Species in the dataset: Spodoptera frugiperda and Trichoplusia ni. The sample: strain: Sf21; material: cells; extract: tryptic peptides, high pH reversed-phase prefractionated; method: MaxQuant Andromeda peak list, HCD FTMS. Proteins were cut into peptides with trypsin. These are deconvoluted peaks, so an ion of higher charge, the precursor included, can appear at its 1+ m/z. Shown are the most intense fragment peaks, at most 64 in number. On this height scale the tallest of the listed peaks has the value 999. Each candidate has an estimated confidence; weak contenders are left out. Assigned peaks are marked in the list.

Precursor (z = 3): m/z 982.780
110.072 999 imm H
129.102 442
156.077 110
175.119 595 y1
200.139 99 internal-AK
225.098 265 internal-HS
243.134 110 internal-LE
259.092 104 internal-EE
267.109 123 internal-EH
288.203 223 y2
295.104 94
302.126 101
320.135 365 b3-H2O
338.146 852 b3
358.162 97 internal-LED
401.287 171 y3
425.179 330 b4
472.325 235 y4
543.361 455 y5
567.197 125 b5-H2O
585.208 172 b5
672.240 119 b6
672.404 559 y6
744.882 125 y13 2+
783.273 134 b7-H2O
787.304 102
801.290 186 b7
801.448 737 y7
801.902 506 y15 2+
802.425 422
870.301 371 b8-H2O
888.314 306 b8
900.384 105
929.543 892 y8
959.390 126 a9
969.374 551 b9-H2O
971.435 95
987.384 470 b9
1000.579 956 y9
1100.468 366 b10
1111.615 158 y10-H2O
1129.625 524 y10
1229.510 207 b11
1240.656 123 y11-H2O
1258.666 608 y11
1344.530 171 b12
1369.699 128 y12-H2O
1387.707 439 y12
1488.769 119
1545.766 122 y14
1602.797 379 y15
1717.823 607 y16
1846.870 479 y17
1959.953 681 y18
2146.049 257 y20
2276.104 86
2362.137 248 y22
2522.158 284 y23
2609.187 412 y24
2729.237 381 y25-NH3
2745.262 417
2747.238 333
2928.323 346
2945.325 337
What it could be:
* AEHSC(cam)SESVLEDGGTEEEAKEEAAIIR, almost certain
Mods: carbamidomethylation on C5
Molecular formula: C119H192N34O51S
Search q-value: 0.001
Measured neutral mass: 2945.318 Da
Order not fixed by the main ion series: A1-H3